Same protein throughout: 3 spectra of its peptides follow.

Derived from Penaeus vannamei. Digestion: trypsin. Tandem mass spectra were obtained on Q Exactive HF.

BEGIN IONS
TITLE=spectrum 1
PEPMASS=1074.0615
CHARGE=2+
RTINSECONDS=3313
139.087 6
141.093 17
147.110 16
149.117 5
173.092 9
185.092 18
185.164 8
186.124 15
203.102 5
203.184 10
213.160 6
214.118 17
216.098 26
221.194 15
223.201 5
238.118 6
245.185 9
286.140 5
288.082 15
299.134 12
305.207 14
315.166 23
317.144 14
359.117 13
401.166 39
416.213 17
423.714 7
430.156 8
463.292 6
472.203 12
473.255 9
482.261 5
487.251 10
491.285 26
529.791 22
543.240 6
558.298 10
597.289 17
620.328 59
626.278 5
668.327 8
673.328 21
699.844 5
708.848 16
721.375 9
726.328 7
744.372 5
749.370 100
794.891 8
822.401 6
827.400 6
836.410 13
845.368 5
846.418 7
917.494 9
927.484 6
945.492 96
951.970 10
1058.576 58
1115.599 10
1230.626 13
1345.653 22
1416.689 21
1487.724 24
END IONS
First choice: [+304.2054]-WEEPVLGDDAATTNVIL (prob. 99%)
Assigned peaks:
m/z 173.092: internal AT
m/z 185.092: internal TT-H2O
m/z 185.164: internal VL-CO
m/z 186.124: internal NV-CO
m/z 203.102: internal TT
m/z 213.160: internal VL
m/z 214.118: internal NV
m/z 216.098: internal TN
m/z 245.185: y2
m/z 286.140: internal LGD
m/z 288.082: internal GDD
m/z 299.134: internal TTN-H2O
m/z 315.166: internal TNV
m/z 317.144: internal TTN
m/z 359.117: internal GDDA
m/z 401.166: internal LGDD
m/z 416.213: internal TTNV
m/z 463.292: a1
m/z 482.261: internal PVLGD
m/z 491.285: b1
m/z 597.289: internal PVLGDD
m/z 620.328: b2
m/z 721.375: a3
m/z 749.370: b3
m/z 846.418: b4
m/z 917.494: y9
m/z 927.484: b5-H2O
m/z 945.492: b5
m/z 1058.576: b6
m/z 1115.599: b7
m/z 1230.626: b8
m/z 1345.653: b9
m/z 1416.689: b10
m/z 1487.724: b11

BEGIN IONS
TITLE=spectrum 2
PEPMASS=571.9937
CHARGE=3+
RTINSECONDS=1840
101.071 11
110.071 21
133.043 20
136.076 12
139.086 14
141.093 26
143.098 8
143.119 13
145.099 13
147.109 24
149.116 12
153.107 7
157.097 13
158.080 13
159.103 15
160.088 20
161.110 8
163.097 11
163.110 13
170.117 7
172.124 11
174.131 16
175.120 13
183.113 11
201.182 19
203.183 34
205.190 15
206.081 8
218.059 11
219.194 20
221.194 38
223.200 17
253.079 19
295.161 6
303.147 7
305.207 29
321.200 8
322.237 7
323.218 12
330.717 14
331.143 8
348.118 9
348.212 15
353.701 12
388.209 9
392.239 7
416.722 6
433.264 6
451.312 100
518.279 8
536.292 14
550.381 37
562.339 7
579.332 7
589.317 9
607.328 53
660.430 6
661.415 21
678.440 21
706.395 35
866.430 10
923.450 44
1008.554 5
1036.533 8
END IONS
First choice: [+304.2054]-SGSAVC[+57.0215]GIQVK[+304.2054] (prob. 99%)
Assigned peaks:
m/z 101.071: imm Q
m/z 133.043: imm C(cam)
m/z 305.207: cleaved tag
m/z 331.143: internal AVC[+57.0215]
m/z 392.239: b1
m/z 451.312: y1
m/z 518.279: b3-H2O
m/z 536.292: b3
m/z 550.381: y2
m/z 579.332: a4
m/z 589.317: b4-H2O
m/z 607.328: b4
m/z 660.430: y3-H2O
m/z 661.415: y3-NH3
m/z 678.440: y3
m/z 706.395: b5
m/z 866.430: b6
m/z 923.450: b7
m/z 1008.554: y6
m/z 1036.533: b8

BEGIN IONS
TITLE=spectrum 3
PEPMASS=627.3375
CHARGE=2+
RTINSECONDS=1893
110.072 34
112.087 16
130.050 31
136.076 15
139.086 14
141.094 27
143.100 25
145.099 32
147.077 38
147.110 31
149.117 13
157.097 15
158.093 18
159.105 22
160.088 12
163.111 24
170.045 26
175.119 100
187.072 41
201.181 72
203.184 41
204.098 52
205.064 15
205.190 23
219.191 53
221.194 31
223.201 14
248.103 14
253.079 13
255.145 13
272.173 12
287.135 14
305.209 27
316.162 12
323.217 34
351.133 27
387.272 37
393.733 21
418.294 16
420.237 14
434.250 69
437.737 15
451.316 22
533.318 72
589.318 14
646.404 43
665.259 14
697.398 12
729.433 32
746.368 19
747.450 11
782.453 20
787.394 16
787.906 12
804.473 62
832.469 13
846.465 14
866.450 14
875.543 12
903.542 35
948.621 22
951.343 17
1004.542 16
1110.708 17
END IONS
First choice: [+304.2054]-EVITGVM[+15.9949]GQ (prob. 99%)
Assigned peaks:
m/z 130.050: y1-NH3
m/z 147.077: y1
m/z 187.072: y2-NH3
m/z 204.098: y2
m/z 287.135: y3-CH4SO
m/z 305.209: cleaved tag
m/z 351.133: y3
m/z 434.250: b1
m/z 533.318: b2
m/z 646.404: b3
m/z 729.433: b4-H2O
m/z 747.450: b4
m/z 804.473: b5
m/z 875.543: a6
m/z 903.542: b6

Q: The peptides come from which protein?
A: Uncharacterized protein (C7M84_007383, A0A3R7QPS5).

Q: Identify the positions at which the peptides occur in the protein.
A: EVITGVMGQ (348-356), SGSAVCGIQVK (371-381), WEEPVLGDDAATTNVIL (382-398).

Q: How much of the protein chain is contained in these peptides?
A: A total of 37 of 403 residues (9%).